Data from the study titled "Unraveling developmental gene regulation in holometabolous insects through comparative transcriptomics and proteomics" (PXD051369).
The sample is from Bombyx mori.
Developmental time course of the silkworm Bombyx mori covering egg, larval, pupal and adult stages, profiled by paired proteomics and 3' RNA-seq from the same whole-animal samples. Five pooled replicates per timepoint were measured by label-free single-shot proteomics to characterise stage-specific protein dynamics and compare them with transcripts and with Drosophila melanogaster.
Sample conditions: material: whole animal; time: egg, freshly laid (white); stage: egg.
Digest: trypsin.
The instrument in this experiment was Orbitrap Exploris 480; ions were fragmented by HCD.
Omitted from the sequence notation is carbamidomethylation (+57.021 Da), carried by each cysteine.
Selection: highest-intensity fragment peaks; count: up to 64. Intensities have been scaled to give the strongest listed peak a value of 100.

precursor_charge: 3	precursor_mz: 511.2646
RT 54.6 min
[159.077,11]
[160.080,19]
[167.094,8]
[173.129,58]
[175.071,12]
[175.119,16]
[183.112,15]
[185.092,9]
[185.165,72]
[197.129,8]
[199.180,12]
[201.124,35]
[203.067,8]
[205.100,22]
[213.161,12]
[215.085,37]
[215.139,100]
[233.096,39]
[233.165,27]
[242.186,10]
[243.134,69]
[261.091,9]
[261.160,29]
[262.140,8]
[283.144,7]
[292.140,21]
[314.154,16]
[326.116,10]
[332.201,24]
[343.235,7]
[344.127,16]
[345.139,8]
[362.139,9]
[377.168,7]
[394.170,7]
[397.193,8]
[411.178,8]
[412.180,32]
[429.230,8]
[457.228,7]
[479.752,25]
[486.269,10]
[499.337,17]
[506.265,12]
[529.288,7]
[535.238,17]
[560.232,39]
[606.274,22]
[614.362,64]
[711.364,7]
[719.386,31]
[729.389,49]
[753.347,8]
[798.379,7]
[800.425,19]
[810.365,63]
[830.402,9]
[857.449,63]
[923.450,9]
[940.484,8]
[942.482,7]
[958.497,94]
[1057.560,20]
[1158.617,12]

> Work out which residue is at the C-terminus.
Residue: lysine (K).

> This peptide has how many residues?
Residues: 14.

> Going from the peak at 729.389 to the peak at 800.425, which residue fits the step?
The spacing of 71.036 matches alanine (A), whose residue mass is 71.037.

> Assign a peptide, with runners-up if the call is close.
IEMTVTGAN[Deamidated]DRPVK, probability 99%

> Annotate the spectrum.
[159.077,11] ?
[160.080,19] ?
[167.094,8] ?
[173.129,58] ?
[175.071,12] ?
[175.119,16] ?
[183.112,15] ?
[185.092,9] ?
[185.165,72] ?
[197.129,8] ?
[199.180,12] ?
[201.124,35] ?
[203.067,8] ?
[205.100,22] ?
[213.161,12] ?
[215.085,37] ?
[215.139,100] a2
[233.096,39] ?
[233.165,27] ?
[242.186,10] ?
[243.134,69] b2
[261.091,9] ?
[261.160,29] ?
[262.140,8] ?
[283.144,7] ?
[292.140,21] ?
[314.154,16] ?
[326.116,10] ?
[332.201,24] ?
[343.235,7] y3
[344.127,16] internal EMT-H2O
[345.139,8] internal TGAN[Deamidated]
[362.139,9] internal EMT
[377.168,7] ?
[394.170,7] ?
[397.193,8] ?
[411.178,8] ?
[412.180,32] ?
[429.230,8] y8^2+
[457.228,7] ?
[479.752,25] y9^2+
[486.269,10] ?
[499.337,17] y4
[506.265,12] ?
[529.288,7] y10^2+
[535.238,17] ?
[560.232,39] ?
[606.274,22] ?
[614.362,64] y5
[711.364,7] ?
[719.386,31] ?
[729.389,49] y6
[753.347,8] ?
[798.379,7] ?
[800.425,19] y7
[810.365,63] ?
[830.402,9] ?
[857.449,63] y8
[923.450,9] ?
[940.484,8] y9-H2O
[942.482,7] ?
[958.497,94] y9
[1057.560,20] y10
[1158.617,12] y11

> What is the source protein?
Peptidyl-prolyl cis-trans isomerase (733019, Q1HPL6), residues 168 to 181.

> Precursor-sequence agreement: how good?
The m/z calculates to 511.2643, so the error is +0.5 ppm.

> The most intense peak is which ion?
The signal at m/z 215.139 corresponds to a2, namely the first 2 residues (IE), charge 1+, minus CO.